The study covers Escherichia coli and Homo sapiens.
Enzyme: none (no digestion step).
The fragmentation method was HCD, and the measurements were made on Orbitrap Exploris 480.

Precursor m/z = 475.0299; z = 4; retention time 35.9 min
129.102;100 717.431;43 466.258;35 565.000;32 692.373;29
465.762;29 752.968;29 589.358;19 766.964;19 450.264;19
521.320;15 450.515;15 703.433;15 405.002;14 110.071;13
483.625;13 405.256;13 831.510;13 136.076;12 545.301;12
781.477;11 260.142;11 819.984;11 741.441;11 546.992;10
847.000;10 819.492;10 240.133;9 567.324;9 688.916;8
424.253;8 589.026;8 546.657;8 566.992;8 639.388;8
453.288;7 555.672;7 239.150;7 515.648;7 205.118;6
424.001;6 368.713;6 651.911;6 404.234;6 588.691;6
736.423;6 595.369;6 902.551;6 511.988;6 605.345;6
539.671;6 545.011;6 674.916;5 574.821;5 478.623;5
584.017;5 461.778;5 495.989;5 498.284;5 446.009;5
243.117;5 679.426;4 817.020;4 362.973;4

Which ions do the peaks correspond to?
y2 +VS: 205.118
y5 +RIM: 605.345
y7 +LI: 831.510
y8 +A: 902.551
y13 2+: 741.441
y15 2+ +GV: 819.492
y15 3+: 546.657
y16 3+ +K: 589.358
b2 +MK: 260.142
b9 2+: 498.284
b13 3+: 483.625
b14 2+ +I: 781.477
b14 3+: 521.320
b15 2+ +M: 847.000
b15 3+: 565.000
b2-NH3: 243.117
imm. H: 110.071
y15 3+ iso1: 546.992

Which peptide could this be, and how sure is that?
1. MKGVGTRHKALIRIMVS (confident, 99%)

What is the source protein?
Annexin A1 (ANXA1, P04083, Homo sapiens), residues 286 to 302.

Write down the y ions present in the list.
y2, y5, y7, y8, y13, y15 and y16.

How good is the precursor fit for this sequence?
Referenced to the computed m/z of 475.0301, the error is -0.5 ppm.